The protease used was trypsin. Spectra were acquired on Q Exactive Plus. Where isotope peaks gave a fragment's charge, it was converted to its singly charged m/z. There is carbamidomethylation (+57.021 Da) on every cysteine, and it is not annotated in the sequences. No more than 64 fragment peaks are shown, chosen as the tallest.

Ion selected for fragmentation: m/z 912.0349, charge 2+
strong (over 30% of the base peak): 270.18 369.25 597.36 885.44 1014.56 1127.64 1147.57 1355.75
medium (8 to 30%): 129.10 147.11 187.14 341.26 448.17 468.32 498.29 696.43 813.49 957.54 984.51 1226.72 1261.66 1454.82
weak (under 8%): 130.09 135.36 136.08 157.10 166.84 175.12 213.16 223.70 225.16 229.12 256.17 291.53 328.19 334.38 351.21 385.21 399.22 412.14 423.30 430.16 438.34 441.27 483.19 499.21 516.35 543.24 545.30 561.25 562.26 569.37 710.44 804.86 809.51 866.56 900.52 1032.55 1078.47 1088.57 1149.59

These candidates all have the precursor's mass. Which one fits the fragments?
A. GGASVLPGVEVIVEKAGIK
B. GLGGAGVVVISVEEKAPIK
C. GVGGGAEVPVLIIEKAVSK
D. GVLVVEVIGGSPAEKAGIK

D.

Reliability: secure
Labelled peaks: y1 147.11; y5 516.35; y8 813.49; y9 900.52; y10 957.54; y11 1014.56; y12 1127.64; y13 1226.72; y14 1355.75; y15 1454.82; b2 157.10; b3 270.18; b4 369.25; b5 468.32; b6 597.36; b7 696.43; b8 809.51; y1-NH3 130.09; a2 129.10; a4 341.26; a6 569.37; int(VL) 213.16; int(VE) 229.12; int(VVE) 328.19; int(EVIG) 399.22; int(LVVE) 441.27